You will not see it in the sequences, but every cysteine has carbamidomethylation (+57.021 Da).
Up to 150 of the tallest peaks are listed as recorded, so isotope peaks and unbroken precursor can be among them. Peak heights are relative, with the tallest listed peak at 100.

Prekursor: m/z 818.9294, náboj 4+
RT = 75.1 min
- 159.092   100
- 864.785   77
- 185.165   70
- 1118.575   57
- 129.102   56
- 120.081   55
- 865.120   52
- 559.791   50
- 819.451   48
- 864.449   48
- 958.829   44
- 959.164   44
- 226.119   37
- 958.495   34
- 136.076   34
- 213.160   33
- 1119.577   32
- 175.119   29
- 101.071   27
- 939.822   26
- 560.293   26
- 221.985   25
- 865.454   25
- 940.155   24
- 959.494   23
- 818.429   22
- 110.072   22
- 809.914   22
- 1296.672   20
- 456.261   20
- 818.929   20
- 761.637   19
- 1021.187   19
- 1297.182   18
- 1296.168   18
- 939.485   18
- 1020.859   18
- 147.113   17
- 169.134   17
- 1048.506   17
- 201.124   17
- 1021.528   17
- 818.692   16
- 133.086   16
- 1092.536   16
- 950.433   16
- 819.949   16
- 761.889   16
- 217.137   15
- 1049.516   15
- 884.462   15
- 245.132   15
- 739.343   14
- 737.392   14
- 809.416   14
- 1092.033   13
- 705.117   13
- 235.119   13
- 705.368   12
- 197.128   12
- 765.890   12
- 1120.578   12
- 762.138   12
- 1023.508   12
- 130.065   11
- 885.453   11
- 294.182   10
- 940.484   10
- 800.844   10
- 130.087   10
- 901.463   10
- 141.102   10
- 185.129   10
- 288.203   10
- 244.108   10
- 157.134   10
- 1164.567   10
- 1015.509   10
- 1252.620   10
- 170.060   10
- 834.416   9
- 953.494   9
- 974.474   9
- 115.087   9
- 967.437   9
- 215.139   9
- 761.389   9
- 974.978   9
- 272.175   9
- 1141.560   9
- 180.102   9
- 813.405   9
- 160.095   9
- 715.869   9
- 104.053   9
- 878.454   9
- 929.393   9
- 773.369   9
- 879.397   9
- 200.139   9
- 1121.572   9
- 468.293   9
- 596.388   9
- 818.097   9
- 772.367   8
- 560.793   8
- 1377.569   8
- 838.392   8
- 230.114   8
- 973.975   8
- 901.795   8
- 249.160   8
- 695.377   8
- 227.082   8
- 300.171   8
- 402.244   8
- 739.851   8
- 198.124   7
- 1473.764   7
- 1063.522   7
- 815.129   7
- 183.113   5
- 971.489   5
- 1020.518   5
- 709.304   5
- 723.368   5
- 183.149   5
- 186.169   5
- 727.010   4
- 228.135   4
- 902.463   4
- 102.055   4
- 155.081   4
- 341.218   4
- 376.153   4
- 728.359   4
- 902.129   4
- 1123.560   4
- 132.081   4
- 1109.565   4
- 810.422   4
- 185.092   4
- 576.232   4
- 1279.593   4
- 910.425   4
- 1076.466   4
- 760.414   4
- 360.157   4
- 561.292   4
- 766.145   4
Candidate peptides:
#1 VLWGPQPVLVHVKDENDQVPHFSQAIYR isolated at M+1, likely
#2 VLWGPQ(+0.98)PVLVHVKDENDQVPHFSQAIYR, unlikely
Protein: Cadherin-16 (CDH16, O75309)
Organism: Homo sapiens
Neutral mass: 3271.688 Da (M+1 peak)
Fragment ions for the leading candidate:
101.071 Q immonium
102.055 E immonium
110.072 H immonium
120.081 F immonium
136.076 Y immonium
155.081 int GP
157.134 int AI-CO
159.092 W immonium
160.095 W immonium isotope
169.134 int PV-CO
175.119 y1
185.129 int AI
185.165 a2
186.169 a2 isotope
197.128 int PV
198.124 int PQ-CO
200.139 int QV-CO
213.160 b2
226.119 int PQ
228.135 int QV
235.119 int PH
244.108 int WG
272.175 int LW-CO
300.171 int LW
456.261 b4
559.791 y9^2
560.293 y9^2 isotope
560.793 y9^2 2nd isotope
561.292 y9^2 3rd isotope
728.359 y18^3
737.392 y6
760.414 b7-H2O
761.389 y19^3
864.449 y22^3
864.785 y22^3 isotope
865.120 y22^3 2nd isotope
865.454 y22^3 3rd isotope
884.462 y7
939.485 y24^3
939.822 y24^3 isotope
940.155 y24^3 2nd isotope
940.484 y24^3 3rd isotope
958.495 y25^3
958.829 y25^3 isotope
959.164 y25^3 2nd isotope
959.494 y25^3 3rd isotope
973.975 y16^2
974.474 y16^2 isotope
974.978 y16^2 2nd isotope
1020.518 y26^3
1020.859 y26^3 isotope
1021.187 y26^3 2nd isotope
1021.528 y26^3 3rd isotope
1023.508 y17^2
1092.033 y18^2
1092.536 y18^2 isotope
1118.575 y9
1119.577 y9 isotope
1120.578 y9 2nd isotope
1121.572 y9 3rd isotope
1141.560 y19^2
1296.168 y22^2
1296.672 y22^2 isotope
1297.182 y22^2 2nd isotope

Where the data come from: The sample derives from Homo sapiens. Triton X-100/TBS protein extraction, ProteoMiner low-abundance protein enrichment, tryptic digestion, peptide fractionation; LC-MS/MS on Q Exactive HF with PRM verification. Recorded for this sample: material: kidney tissue; method: LC-MS/MS, Q Exactive HF. Dissociation method: HCD.